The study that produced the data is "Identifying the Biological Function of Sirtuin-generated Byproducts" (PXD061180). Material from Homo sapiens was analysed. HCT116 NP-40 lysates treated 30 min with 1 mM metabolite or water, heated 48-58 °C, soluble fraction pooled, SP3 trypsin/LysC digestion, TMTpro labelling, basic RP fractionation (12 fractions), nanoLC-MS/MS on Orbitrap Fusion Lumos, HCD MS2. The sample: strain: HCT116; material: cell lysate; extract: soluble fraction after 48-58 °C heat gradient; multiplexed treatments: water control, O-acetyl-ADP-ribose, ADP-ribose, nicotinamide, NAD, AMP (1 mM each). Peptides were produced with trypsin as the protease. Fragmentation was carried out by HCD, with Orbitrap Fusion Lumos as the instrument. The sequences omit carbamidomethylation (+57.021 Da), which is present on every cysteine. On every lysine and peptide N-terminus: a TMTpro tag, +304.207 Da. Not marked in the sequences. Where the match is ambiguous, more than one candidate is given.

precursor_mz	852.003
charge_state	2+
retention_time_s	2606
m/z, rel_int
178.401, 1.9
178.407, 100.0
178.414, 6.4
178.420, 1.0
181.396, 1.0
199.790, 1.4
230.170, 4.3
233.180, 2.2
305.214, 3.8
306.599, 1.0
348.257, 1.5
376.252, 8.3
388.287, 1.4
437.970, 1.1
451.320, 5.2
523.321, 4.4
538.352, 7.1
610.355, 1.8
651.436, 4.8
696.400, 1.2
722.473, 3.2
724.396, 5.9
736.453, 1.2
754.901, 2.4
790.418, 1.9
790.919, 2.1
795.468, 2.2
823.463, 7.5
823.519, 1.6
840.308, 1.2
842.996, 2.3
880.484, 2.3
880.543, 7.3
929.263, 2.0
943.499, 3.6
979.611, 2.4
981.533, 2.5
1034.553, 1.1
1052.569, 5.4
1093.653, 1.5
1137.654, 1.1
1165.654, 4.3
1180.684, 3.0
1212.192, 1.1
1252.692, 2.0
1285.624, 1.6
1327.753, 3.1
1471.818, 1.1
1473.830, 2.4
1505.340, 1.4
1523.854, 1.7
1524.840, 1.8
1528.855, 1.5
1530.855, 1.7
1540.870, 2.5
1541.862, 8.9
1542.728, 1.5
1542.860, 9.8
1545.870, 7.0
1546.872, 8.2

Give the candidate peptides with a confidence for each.
AFSNVGTAISK
Probability correct: 99%

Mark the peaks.
305.21 = tag ion, 348.26 = a(1), 376.25 = b(1), 451.32 = y(1), 523.32 = b(2), 538.35 = y(2), 610.36 = b(3), 651.44 = y(3), 696.40 = a(4), 722.47 = y(4), 724.40 = b(4), 795.47 = a(5), 823.46 = b(5), 823.52 = y(5), 843.00 = prec-H2O++, 880.48 = b(6), 880.54 = y(6), 979.61 = y(7), 981.53 = b(7), 1034.55 = b(8)-H2O, 1052.57 = b(8), 1093.65 = y(8), 1137.65 = a(9), 1165.65 = b(9), 1180.68 = y(9), 1252.69 = b(10), 1327.75 = y(10)

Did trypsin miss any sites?
No missed sites.